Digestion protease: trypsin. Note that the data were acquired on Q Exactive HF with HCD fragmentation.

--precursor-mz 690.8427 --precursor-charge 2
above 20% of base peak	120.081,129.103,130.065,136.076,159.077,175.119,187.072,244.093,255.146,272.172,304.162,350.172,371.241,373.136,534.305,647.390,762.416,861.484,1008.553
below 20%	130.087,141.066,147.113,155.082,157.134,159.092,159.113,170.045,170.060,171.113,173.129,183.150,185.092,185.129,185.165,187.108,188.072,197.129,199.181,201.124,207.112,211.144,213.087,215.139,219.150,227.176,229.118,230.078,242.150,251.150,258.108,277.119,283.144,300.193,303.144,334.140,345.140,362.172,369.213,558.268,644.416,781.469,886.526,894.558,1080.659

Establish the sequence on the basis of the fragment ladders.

The precursor's neutral mass is 1379.671 Da, given m/z 690.8427 and charge 2+.

For the y series, read from the C-terminus and start from water plus a proton (19.018):
y1 175.119: +156.101 = R
y2 272.172: +97.053 = P
y3 371.241: +99.069 = V
y4 534.305: +163.064 = Y
y5 647.390: +113.085 = L/I
y6 762.416: +115.026 = D
y7 861.484: +99.068 = V
y8 1008.553: +147.069 = F
What is left from the last y ion to MH+: 372.13 = unidentified residues

We read the b series from the N-terminus, starting from a proton (1.007):
b? 187.072: +186.065 = possibly W, or A + D, or E + G
b? 244.093: +57.021 = G
b? 373.136: +129.043 = E

Partial sequence: {186.065}GEFVDLYVPR. Each L may be isoleucine.

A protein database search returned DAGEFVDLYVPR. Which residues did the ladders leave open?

186.065 = DA (calculated 186.064)
Its calculated mass is 1379.672 Da, and the precursor gives 1379.671.

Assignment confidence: 0.99
What each peak is: imm(F) 120.081, imm(Y) 136.076, a2 159.077, y1 175.119, b2 187.072, internal VP 197.129, internal DL-CO 201.124, internal DL 229.118, b3 244.093, y2-NH3 255.146, internal AGE 258.108, y2 272.172, internal EF 277.119, internal GEF 334.140, a4 345.140, internal FVD 362.172, y3 371.241, b4 373.136, y4 534.305, y5 647.390, y6 762.416, y7 861.484, y8 1008.553